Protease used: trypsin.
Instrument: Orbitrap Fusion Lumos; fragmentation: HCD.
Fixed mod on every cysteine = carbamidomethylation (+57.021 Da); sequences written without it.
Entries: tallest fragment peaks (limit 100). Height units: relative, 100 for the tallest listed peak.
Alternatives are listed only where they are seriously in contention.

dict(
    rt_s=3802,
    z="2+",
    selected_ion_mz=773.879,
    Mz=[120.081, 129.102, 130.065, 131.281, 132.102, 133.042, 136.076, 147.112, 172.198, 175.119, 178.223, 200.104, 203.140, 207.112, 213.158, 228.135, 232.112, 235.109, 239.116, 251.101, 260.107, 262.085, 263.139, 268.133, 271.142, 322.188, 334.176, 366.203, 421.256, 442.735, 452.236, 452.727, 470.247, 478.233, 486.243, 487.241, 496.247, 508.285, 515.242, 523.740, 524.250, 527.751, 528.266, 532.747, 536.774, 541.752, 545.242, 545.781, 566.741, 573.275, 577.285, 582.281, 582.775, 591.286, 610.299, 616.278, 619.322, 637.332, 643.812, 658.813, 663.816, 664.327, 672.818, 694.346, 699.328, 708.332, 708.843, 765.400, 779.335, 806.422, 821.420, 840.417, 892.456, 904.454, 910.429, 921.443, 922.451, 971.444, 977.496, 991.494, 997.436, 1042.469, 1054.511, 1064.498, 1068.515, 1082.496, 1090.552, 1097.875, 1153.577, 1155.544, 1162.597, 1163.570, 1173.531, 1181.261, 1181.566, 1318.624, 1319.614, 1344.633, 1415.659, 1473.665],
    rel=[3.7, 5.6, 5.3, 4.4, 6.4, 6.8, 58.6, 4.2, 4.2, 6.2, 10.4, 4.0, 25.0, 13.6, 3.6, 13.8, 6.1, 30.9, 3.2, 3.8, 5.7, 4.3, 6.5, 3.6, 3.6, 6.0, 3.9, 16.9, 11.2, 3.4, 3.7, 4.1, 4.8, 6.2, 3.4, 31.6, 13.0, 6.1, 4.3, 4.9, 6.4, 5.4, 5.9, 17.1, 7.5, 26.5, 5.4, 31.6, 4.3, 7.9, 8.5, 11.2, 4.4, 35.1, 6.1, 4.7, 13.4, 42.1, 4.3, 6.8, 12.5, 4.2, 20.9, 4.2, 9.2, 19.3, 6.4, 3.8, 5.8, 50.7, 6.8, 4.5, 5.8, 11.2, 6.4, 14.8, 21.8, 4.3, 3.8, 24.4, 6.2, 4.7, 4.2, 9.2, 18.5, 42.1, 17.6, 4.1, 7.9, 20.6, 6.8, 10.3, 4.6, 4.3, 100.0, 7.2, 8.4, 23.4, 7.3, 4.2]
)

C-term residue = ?
The residue is leucine or isoleucine (L/I).

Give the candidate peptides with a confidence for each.
1. LAHVSEPSTCVYAL - probable, 90%

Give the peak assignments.
y1 (132.102), y2 (203.140), y3 (366.203), y8 (910.429), b3 (322.188), b4 (421.256), b5 (508.285), b6 (637.332), b8 (821.420), b10 (1082.496), b10^2 (541.752), b11 (1181.566), b11^2 (591.286), b12 (1344.633), b12^2 (672.818), b13 (1415.659), b13^2 (708.332), b6-H2O (619.322), b9-H2O (904.454), b9-H2O^2 (452.727), b10-H2O^2 (532.747), b11-H2O^2 (582.281), b12-H2O^2 (663.816), b13-H2O^2 (699.328), a11 (1153.577), int. YA-CO (207.112), int. CV-CO (232.112), int. YA (235.109), int. CV (260.107), int. TC (262.085), int. VY (263.139), int. VYA (334.176), int. PSTCV (545.242), imm(C(cam)) (133.042), imm(Y) (136.076)